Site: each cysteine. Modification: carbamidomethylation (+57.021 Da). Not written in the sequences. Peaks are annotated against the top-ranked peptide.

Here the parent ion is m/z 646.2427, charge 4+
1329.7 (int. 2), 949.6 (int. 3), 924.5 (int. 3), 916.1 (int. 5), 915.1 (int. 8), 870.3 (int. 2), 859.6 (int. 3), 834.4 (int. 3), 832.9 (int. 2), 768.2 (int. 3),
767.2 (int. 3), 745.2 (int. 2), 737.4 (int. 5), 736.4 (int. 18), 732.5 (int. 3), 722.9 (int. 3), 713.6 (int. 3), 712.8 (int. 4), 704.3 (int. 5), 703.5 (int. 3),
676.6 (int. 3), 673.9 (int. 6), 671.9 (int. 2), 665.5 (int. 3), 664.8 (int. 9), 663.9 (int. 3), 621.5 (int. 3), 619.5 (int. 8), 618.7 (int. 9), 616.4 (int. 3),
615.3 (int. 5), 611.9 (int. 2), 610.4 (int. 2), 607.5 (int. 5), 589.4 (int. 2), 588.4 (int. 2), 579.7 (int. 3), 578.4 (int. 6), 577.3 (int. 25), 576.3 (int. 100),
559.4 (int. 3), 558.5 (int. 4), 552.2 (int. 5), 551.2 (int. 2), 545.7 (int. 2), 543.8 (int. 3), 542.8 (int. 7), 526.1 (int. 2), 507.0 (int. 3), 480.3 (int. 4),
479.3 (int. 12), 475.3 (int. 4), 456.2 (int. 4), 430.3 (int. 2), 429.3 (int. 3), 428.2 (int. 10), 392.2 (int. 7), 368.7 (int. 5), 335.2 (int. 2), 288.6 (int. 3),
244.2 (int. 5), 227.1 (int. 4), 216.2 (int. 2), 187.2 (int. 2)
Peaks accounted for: [(335.2, "y2 +CR"), (392.2, "y3 +G"), (479.3, "y4 +S"), (576.3, "y5 +P"), (736.4, "y6 +C"), (618.7, "y10^2+"), (676.6, "y11^2+ +D"), (949.6, "b8"), (673.9, "b11^2+ +D[Cation:Ca]ED"), (664.8, "b11-18^2+"), (480.3, "y4 M+1"), (577.3, "y5 M+1"), (737.4, "y6 M+1")]
Proposed sequence: ETGWPFCADEDWGEKCPSGCR with a calcium ion in place of two protons (+37.947 Da) (unlocalised)
Estimated confidence: 90%
Other contenders: none close

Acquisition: Organism: Ovis aries. The sample: strain: Ile-de-France; material: granulosa cells from preovulatory follicles; fraction: gel band 3. The enzyme used for digestion was trypsin. Spectra from LTQ Orbitrap Velos. Fragment tolerance: 0.5 m/z.